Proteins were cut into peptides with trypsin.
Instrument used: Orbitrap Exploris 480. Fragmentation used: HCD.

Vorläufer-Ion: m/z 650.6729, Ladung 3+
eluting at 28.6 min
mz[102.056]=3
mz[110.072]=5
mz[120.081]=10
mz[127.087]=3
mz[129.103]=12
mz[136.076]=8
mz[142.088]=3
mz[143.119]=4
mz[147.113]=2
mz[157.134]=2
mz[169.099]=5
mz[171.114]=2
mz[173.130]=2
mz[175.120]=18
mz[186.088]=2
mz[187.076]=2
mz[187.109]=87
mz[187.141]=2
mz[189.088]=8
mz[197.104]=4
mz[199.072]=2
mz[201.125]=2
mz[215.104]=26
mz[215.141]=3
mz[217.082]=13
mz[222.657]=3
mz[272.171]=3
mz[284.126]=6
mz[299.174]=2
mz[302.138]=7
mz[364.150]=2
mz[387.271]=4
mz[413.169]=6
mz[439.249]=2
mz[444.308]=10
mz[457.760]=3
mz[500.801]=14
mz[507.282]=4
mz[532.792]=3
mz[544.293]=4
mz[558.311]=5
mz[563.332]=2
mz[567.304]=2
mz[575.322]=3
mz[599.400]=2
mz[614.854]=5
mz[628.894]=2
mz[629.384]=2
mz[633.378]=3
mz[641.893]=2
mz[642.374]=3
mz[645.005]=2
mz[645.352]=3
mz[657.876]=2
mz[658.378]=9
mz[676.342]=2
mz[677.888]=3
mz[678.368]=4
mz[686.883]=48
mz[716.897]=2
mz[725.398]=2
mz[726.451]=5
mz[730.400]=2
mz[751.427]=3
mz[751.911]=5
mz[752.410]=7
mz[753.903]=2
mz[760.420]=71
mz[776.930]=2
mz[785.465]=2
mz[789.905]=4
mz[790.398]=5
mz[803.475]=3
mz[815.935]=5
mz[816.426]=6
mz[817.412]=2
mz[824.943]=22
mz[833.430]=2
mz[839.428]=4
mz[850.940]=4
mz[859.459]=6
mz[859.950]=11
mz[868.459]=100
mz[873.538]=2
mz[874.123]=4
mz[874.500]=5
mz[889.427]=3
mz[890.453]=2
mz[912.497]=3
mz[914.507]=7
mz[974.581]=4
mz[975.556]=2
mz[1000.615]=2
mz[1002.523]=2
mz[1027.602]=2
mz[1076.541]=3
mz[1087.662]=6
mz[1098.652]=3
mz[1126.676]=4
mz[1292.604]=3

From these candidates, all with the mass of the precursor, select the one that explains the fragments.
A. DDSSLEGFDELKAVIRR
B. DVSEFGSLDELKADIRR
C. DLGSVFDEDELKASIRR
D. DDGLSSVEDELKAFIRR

Best fit: B

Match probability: 99%
Peak identities:
ion	m/z
immonium E	102.056
immonium F	120.081
internal-SL-CO	173.130
y1	175.120
a2	187.109
internal-SE-CO	189.088
internal-SE-H2O	199.072
internal-SL	201.125
b2	215.104
internal-SE	217.082
y3^2+	222.657
b3-H2O	284.126
b3	302.138
internal-SEF	364.150
b4-H2O	413.169
y3	444.308
y8^2+	500.801
y9^2+	558.311
y10^2+	614.854
p-NH3^3+	645.005
y11^2+	658.378
y12-H2O^2+	677.888
y12-NH3^2+	678.368
y12^2+	686.883
y13-NH3^2+	751.911
y13-NH3^2+ isotope	752.410
y13^2+	760.420
y14-H2O^2+	815.935
y14-NH3^2+	816.426
y14^2+	824.943
y15-H2O^2+	859.459
y15-NH3^2+	859.950
y15^2+	868.459
Probable second peptide in the scan: GRLTFPIEIVR, charge 2, m/z 650.89; its peaks: y3 387.271, y6 726.451, b9 1027.602, y9 1087.662, b10 1126.676